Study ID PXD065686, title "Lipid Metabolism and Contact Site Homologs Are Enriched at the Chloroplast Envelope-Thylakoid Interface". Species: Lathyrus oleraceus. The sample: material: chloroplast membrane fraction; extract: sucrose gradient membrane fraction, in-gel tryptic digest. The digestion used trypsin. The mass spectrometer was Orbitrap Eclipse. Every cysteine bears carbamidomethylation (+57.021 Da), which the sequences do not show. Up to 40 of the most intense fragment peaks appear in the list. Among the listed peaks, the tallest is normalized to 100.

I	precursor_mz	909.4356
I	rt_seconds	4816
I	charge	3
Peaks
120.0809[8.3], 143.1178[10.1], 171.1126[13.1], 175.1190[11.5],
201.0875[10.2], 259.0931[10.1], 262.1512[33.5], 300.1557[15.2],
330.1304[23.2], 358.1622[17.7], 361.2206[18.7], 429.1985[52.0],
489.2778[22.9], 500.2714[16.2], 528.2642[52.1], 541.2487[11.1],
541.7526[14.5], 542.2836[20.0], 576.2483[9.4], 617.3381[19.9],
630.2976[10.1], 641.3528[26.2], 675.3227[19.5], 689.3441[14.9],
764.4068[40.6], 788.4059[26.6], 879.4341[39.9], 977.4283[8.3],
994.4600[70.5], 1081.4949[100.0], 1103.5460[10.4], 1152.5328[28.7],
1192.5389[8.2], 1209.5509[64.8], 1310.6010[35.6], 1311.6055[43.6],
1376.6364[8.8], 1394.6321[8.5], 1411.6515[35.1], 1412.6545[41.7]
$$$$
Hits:
  VAEEVIFGQENVTTGASN(deam)DFQQVSR: 0.99
Modifications: deamidation on N18
Formula: C116H180N32O44
Precursor mass error: +0.7 ppm
Intensity explained: 88%
Backbone bonds with an ion: 18 of 24
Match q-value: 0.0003
Organism: Pisum sativum
Measured neutral mass: 2725.285 Da
Order taken from the database: V1-A2, F7-V12
Peaks accounted for:
m/z 1081.4949: y9
m/z 994.4600: y8
m/z 1209.5509: y11
m/z 528.2642: b5
m/z 429.1985: b4
m/z 1311.6055: y12 M+1
m/z 1412.6545: y13 M+1
m/z 764.4068: y6
m/z 879.4341: y7
m/z 1310.6010: y12
m/z 1411.6515: y13
m/z 262.1512: y2
m/z 1152.5328: y10
m/z 641.3528: b6
m/z 330.1304: AEE internal
m/z 489.2778: y4
m/z 617.3381: y5
m/z 361.2206: y3
m/z 358.1622: EEV internal
m/z 500.2714: a5
m/z 300.1557: b3
m/z 541.7526: y9^2 M+1
m/z 171.1126: b2
m/z 175.1190: y1
m/z 541.2487: y9^2
m/z 201.0875: AE internal
m/z 143.1178: a2
m/z 259.0931: EE internal
m/z 1394.6321: y13-17
m/z 120.0809: imm(F)
m/z 977.4283: y8-17